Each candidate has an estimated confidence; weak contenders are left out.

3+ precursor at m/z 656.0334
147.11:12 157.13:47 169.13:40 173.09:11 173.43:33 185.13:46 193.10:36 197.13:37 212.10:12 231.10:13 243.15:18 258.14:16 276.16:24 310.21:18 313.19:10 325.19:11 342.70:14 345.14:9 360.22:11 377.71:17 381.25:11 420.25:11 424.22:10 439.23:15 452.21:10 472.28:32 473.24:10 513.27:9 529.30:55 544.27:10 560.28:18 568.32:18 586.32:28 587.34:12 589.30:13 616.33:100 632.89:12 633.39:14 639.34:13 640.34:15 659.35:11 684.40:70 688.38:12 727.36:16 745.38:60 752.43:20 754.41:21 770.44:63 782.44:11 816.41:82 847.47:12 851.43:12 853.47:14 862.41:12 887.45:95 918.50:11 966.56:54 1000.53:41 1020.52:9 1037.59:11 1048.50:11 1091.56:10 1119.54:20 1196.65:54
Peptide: IATENKIPVIAAESGPVEK - 99%
Error: +0.1 ppm
Explained intensity: 63%
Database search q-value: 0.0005
Source protein: ABC-type transport system, sugar-family extracellular solute-binding protein (CD630_08730, Q18A65)
Species: Clostridioides difficile
Measured neutral mass: 1965.078 Da
Order taken from the database: I1-A2, T3-I7, P8-V9, P16-V17
Explained peaks:
* 147.11 = y1+
* 276.16 = y2+
* 472.28 = y4+
* 529.30 = y5+
* 616.33 = y6+
* 745.38 = y7+
* 816.41 = y8+
* 887.45 = y9+
* 1000.53 = y10+
* 1196.65 = y12+
* 185.13 = b2+
* 770.44 = b7+
* 966.56 = b9+
* 258.14 = y2-H2O+
* 727.36 = y7-H2O+
* 639.34 = b6-H2O+
* 752.43 = b7-H2O+
* 157.13 = a2+
* 169.13 = int. PV-CO
* 173.09 = int. AT
* 197.13 = int. PV
* 231.10 = int. TE
* 243.15 = int. NK
* 310.21 = int. IPV
* 345.14 = int. TEN
* 381.25 = int. PVIA
* 473.24 = int. TENK
Looks chimeric with: GYEQIRNSVAYPNLNVK (3+, m/z 655.68): y3+ 360.22, y6+ 684.40, y7+ 847.47, y8+ 918.50

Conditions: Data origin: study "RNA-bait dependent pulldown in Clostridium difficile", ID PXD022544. Sample origin: Clostridioides difficile 630. Proteolytic enzyme: trypsin. Tandem mass spectra were obtained on Orbitrap Fusion by means of HCD fragmentation.